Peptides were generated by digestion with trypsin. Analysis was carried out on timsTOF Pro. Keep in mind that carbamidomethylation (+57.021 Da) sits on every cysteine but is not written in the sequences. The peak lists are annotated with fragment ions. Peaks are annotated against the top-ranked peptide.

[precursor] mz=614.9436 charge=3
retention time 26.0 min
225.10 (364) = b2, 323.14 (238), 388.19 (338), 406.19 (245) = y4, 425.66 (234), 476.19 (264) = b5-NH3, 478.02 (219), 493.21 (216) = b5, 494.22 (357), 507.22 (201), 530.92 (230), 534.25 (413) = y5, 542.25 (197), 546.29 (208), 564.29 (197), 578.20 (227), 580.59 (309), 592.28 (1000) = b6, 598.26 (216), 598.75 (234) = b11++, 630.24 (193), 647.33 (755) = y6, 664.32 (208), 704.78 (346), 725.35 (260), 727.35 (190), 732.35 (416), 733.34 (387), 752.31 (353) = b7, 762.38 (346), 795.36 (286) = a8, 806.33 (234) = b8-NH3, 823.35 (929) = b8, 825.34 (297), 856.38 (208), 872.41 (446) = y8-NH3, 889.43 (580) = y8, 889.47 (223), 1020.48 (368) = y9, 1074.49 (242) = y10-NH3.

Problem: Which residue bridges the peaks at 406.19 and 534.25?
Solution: They sit 128.06 apart, and that matches glutamine (Q) (residue mass 128.06).

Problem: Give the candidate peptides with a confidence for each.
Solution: SHGPNVCAMQNIQGSDK [0.99]

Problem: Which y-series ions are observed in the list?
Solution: y4, y5, y6, y8 and y9.

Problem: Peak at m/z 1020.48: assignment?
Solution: That peak, m/z 1020.48, is y9: the last 9 residues (MQNIQGSDK), charge 1+.

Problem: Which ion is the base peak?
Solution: m/z 592.28 is identified as b6, representing the first 6 residues (SHGPNV), charge 1+.